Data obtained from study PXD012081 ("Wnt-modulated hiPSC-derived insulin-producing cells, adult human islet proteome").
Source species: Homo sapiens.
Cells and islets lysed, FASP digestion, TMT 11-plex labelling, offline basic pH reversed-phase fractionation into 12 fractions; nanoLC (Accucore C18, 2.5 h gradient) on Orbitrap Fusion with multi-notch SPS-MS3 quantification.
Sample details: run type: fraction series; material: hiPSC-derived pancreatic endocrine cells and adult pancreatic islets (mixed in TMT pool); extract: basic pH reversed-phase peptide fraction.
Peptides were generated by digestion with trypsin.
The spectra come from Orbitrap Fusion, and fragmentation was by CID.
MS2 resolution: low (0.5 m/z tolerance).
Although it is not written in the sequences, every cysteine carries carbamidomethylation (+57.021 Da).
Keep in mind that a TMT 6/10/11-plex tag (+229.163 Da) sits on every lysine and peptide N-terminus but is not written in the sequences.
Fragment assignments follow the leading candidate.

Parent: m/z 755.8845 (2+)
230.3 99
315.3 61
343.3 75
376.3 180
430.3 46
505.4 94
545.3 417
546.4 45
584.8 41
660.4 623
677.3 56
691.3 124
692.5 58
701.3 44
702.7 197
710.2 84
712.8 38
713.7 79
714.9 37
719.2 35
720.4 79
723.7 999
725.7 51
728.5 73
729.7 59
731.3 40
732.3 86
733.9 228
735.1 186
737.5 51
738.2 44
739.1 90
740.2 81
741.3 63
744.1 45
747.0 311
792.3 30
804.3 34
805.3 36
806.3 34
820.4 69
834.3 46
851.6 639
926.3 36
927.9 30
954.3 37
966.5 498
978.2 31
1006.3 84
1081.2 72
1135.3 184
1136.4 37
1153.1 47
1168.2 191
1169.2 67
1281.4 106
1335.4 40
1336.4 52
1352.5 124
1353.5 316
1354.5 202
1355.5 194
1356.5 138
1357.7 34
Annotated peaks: y_1 +K = 376.3 | y_2 +E = 505.4 | y_3 +W = 691.3 | y_4 +C = 851.6 | y_5 +D = 966.5 | y_7(2+) +SD = 584.8 | b_1 +L = 343.3 | b_2 +S = 430.3 | b_3 +D = 545.3 | b_4 +D = 660.4 | b_5 +C = 820.4 | b_6 +W = 1006.3 | b_7 +E = 1135.3 | a_1 = 315.3 | precursor-H2O(2+) = 747.0 | b_3 13C = 546.4 | y_3 13C = 692.5 | b_7 13C = 1136.4
Sequences that fit:
1. LSDDCWEK - high
Modified residues: only the fixed ones
Calculated mass: 1509.7539 Da
Precursor error: +0.3 ppm
Intensity explained: 43%
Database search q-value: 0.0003
Precursor neutral mass: 1509.754 Da